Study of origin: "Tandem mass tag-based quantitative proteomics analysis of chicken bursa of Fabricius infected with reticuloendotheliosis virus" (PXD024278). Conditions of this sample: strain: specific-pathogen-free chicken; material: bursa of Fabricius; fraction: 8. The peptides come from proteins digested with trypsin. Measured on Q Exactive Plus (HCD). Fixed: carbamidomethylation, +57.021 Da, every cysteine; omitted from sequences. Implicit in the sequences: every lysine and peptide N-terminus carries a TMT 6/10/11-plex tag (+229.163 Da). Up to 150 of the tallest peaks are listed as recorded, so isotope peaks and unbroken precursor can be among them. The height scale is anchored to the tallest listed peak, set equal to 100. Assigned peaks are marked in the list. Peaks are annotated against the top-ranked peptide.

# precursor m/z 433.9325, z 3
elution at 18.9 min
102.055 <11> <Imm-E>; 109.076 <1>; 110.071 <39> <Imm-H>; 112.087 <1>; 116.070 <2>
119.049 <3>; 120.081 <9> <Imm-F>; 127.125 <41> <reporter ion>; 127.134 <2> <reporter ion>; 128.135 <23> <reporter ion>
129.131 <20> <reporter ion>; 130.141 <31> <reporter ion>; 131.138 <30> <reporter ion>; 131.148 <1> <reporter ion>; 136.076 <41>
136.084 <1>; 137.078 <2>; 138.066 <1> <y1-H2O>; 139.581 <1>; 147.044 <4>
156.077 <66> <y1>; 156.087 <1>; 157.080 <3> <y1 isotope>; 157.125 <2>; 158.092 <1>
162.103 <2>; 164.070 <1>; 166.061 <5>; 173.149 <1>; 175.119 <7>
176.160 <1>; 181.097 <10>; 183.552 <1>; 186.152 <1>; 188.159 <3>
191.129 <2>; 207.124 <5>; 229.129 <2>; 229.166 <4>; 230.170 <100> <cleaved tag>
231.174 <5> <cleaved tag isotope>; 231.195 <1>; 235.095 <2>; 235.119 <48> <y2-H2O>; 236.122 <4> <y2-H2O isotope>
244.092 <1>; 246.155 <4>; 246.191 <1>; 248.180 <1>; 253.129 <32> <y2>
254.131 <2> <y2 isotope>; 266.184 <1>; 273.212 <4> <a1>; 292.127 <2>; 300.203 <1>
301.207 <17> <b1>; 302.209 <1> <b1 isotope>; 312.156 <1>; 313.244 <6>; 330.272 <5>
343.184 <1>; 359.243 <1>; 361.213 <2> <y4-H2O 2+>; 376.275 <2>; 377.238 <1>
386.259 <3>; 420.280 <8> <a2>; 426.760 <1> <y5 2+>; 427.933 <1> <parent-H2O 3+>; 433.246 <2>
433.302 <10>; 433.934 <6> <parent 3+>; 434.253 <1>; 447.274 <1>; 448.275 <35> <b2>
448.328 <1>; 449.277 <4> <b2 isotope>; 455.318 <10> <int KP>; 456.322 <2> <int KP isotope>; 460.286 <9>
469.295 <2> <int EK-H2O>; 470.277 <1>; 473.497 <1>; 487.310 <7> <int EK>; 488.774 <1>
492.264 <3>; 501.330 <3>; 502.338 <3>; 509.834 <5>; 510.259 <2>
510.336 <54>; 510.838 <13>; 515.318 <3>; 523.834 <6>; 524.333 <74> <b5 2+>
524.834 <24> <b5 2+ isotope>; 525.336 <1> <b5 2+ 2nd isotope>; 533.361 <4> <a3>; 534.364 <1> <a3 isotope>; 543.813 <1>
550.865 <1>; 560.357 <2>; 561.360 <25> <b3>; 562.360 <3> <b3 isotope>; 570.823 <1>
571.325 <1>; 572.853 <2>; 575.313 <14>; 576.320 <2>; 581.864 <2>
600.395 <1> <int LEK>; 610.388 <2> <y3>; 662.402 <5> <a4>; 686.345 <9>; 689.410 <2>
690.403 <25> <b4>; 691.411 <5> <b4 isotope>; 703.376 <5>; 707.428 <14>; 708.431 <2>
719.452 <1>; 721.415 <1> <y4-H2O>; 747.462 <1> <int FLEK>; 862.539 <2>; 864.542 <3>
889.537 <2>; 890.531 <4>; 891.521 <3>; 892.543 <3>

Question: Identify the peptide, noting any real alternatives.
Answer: AFLEKPH, probability 99%